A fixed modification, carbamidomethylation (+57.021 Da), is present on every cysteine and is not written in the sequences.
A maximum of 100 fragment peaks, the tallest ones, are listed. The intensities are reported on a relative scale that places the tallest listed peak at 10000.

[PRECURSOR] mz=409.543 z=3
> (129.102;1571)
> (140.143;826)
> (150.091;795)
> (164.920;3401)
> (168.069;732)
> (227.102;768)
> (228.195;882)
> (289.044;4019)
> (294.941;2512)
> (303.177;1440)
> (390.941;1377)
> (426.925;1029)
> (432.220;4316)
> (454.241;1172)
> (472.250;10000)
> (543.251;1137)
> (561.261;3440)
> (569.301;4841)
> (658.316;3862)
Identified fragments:
472.25 b4+
569.30 b5+
432.22 y4+
658.32 y6+
561.26 y5+
303.18 y3+
454.24 b4-H2O+
543.25 y5-H2O+
227.10 int PE
Proposed peptide: RLSDPPEEAGR (0.99)
Mods: none
Molecular formula: C50H83N17O19
Monoisotopic mass: 1225.6051 Da
Explained intensity: 64%
Backbone bonds with an ion: 5 of 10
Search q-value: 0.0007

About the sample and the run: Digestion enzyme: trypsin. Acquisition: HCD on Orbitrap Fusion Lumos.